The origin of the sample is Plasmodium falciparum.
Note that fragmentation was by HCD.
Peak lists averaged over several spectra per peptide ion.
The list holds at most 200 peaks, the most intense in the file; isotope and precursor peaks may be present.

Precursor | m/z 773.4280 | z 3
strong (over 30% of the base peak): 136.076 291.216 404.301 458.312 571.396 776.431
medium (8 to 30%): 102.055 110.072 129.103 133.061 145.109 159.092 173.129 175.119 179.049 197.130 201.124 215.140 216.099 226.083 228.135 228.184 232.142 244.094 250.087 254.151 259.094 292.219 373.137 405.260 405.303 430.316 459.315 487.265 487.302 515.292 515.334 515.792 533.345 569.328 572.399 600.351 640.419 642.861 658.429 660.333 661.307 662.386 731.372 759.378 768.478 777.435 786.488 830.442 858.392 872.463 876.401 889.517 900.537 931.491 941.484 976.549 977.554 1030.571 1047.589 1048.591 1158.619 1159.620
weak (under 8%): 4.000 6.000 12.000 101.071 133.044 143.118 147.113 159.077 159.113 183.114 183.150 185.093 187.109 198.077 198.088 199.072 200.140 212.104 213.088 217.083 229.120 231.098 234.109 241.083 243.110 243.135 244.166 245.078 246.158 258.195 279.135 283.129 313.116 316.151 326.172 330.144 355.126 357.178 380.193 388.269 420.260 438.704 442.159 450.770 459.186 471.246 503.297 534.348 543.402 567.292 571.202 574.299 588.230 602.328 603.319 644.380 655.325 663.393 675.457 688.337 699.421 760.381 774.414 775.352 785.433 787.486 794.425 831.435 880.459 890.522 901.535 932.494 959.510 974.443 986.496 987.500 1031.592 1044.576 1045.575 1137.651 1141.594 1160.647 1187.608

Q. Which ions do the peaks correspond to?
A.
291.216,y1+
404.301,y2+
533.345,y3+
662.386,y4+
776.431,y5+
889.517,y6+
976.549,y7+
1047.589,y8+
232.142,b1+
458.312,b3+
571.396,b4+
658.429,b5+
786.488,b6+
900.537,b7+
1158.619,b9+
515.334,y3-H2O+
644.380,y4-H2O+
515.292,y8-H2O++
640.419,b5-H2O+
768.478,b6-H2O+
1141.594,b9-NH3+
430.316,a3+
543.402,a4+
159.077,internal AS
173.129,internal IS-CO
183.114,internal IS-H2O
198.088,internal SQ-H2O
200.140,internal LN-CO
201.124,internal IS
215.140,internal EI-CO
216.099,internal SQ
226.083,internal NE-H2O
228.135,internal LN
231.098,internal EE-CO
241.083,internal EE-H2O
243.110,internal QN
243.135,internal EI
244.094,internal NE
259.094,internal EE
330.144,internal SQN
355.126,internal NEE-H2O
357.178,internal LNE
373.137,internal NEE
459.186,internal SQNE
101.071,immonium Q
102.055,immonium E
145.109,tag ion
292.219,y1+ isotope
405.303,y2+ isotope
459.315,b3+ isotope
515.792,y8-H2O++ isotope
534.348,y3+ isotope
572.399,b4+ isotope
663.393,y4+ isotope
777.435,y5+ isotope
787.486,b6+ isotope
890.522,y6+ isotope
901.535,b7+ isotope
977.554,y7+ isotope
1048.591,y8+ isotope
1159.620,b9+ isotope

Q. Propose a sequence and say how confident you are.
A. (itraq4)-SILISQNEEIASLNEELK(itraq4) (0.99)